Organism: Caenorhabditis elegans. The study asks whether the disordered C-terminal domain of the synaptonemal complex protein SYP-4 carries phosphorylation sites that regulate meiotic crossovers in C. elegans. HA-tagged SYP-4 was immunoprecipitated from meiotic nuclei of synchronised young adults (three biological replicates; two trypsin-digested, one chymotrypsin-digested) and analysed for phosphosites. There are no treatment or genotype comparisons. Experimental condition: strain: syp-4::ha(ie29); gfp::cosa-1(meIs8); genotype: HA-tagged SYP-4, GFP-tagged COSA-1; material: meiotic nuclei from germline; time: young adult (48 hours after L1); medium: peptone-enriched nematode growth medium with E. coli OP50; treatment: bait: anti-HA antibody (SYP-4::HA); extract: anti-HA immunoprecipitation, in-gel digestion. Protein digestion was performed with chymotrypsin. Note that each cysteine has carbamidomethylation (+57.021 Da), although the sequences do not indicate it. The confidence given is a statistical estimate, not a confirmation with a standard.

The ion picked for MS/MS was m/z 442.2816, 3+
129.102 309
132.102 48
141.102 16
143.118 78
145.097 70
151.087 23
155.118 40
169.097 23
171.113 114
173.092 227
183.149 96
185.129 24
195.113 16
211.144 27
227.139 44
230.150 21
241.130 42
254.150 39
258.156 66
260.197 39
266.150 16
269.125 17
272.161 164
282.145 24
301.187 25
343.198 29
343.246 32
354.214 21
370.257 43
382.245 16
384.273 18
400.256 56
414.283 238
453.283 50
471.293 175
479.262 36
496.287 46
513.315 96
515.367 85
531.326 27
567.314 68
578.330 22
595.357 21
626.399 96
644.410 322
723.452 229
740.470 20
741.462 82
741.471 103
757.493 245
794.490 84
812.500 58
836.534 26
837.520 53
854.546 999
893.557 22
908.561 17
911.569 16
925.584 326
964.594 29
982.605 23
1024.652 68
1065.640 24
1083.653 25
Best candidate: KTAVAPIERVKL [confident, 99%]
Molecular formula: C60H109N17O16
Monoisotopic mass: 1323.8238 Da
Share of listed intensity explained: 72%
Bonds covered: 9 of 11
Measured neutral mass: 1323.823 Da
Peak labels:
129.102 309 (?)
132.102 48 (y1)
141.102 16 (internal AP-CO)
143.118 78 (internal AV-CO)
145.097 70 (internal TA-CO)
151.087 23 (?)
155.118 40 (?)
169.097 23 (internal AP)
171.113 114 (internal AV)
173.092 227 (internal TA)
183.149 96 (internal PI-CO)
185.129 24 (?)
195.113 16 (?)
211.144 27 (internal PI)
227.139 44 (?)
230.150 21 (b2)
241.130 42 (?)
254.150 39 (internal TAV-H2O)
258.156 66 (?)
260.197 39 (y2)
266.150 16 (?)
269.125 17 (?)
272.161 164 (internal TAV)
282.145 24 (?)
301.187 25 (b3)
343.198 29 (internal TAVA)
343.246 32 (?)
354.214 21 (?)
370.257 43 (?)
382.245 16 (b4-H2O)
384.273 18 (internal RVK)
400.256 56 (b4)
414.283 238 (?)
453.283 50 (b5-H2O)
471.293 175 (b5)
479.262 36 (?)
496.287 46 (internal PIER)
513.315 96 (internal ERVK)
515.367 85 (y4)
531.326 27 (?)
567.314 68 (?)
578.330 22 (?)
595.357 21 (internal PIERV)
626.399 96 (y5-H2O)
644.410 322 (y5)
723.452 229 (internal PIERVK)
740.470 20 (y6-NH3)
741.462 82 (?)
741.471 103 (?)
757.493 245 (y6)
794.490 84 (?)
812.500 58 (?)
836.534 26 (y7-H2O)
837.520 53 (y7-NH3)
854.546 999 (y7)
893.557 22 (?)
908.561 17 (y8-NH3)
911.569 16 (?)
925.584 326 (y8)
964.594 29 (?)
982.605 23 (?)
1024.652 68 (y9)
1065.640 24 (b10)
1083.653 25 (?)